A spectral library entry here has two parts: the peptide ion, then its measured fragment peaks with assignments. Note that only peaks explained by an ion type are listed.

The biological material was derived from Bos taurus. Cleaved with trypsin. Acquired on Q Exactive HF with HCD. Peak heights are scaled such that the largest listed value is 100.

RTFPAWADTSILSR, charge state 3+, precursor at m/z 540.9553
158.092, 13% = y1-NH3
159.091, 100% = immonium W
175.119, 47% = y1
262.151, 13% = y2
375.237, 26% = y3
405.223, 17% = b3
488.322, 22% = y4
545.319, 25% = a5
573.315, 75% = b5
575.349, 23% = y5
676.403, 22% = y6
759.396, 25% = b6
791.418, 43% = y7
862.457, 14% = y8
945.473, 12% = b8
How sure: very high, 99%

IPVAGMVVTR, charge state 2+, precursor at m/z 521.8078
175.119, 89% = y1
183.149, 26% = a2
211.145, 43% = b2
605.338, 54% = y5
662.367, 30% = y6
733.399, 100% = y7
832.466, 69% = y8
How sure: very high, 99%

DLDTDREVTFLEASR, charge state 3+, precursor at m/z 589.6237
175.118, 12% = y1
201.123, 100% = a2
229.118, 19% = b2
333.186, 29% = y3
462.231, 42% = y4
575.312, 28% = y5
712.361, 7% = y12++
722.380, 21% = y6
769.883, 15% = y13++
823.421, 14% = y7
845.369, 10% = b7
1192.538, 11% = b10
How sure: very high, 99%